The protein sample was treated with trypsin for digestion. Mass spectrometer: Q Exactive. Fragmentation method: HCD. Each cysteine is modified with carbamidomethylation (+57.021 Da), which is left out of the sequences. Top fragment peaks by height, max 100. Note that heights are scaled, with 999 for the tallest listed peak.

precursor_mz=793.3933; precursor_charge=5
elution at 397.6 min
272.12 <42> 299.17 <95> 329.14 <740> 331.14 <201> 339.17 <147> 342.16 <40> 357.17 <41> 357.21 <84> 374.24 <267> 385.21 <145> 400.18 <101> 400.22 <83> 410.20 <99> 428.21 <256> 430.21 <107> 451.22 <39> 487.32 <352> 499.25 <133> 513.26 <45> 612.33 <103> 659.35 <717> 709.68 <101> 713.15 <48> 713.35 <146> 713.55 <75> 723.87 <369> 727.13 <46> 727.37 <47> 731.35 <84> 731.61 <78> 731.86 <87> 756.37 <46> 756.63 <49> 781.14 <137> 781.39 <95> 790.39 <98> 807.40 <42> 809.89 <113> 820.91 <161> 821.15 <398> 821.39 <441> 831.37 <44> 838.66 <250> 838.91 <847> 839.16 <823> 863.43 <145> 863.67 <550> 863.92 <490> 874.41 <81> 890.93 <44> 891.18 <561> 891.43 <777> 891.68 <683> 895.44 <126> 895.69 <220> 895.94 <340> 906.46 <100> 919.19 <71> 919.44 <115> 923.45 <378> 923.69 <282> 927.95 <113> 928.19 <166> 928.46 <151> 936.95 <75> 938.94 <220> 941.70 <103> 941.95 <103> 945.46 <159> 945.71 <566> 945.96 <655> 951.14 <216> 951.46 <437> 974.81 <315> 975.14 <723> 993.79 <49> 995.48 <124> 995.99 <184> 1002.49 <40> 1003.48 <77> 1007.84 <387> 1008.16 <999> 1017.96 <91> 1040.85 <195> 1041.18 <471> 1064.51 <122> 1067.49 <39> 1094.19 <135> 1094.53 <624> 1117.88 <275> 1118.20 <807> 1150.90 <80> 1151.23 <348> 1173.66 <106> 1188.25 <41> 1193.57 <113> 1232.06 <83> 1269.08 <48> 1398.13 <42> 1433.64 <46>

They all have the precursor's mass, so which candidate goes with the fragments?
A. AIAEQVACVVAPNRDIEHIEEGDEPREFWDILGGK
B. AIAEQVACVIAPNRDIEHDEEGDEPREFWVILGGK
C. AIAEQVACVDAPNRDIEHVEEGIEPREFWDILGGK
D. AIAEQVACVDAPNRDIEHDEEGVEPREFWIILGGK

Choice A (AIAEQVACVVAPNRDIEHIEEGDEPREFWDILGGK).

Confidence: confident
Peak annotations:
- 374.24: y4
- 487.32: y5
- 659.35: y11^2
- 723.87: y12^2
- 781.39: y13^2
- 809.89: y14^2
- 874.41: y15^2
- 938.94: y16^2
- 995.48: y17^2
- 709.68: y18^3
- 790.39: y20^3
- 951.14: y24^3
- 974.81: y25^3
- 1007.84: y26^3
- 1040.85: y27^3
- 1094.19: y28^3
- 1117.88: y29^3
- 1150.90: y30^3
- 1193.57: y31^3
- 385.21: b4
- 513.26: b5
- 612.33: b6
- 357.21: y4-NH3
- 299.17: QVA internal
- 329.14: AEQ internal
- 331.14: VAC internal
- 428.21: AEQV internal
- 430.21: VACV internal
- 995.99: y17^2 M+1
- 1041.18: y27^3 M+1
- 1118.20: y29^3 M+1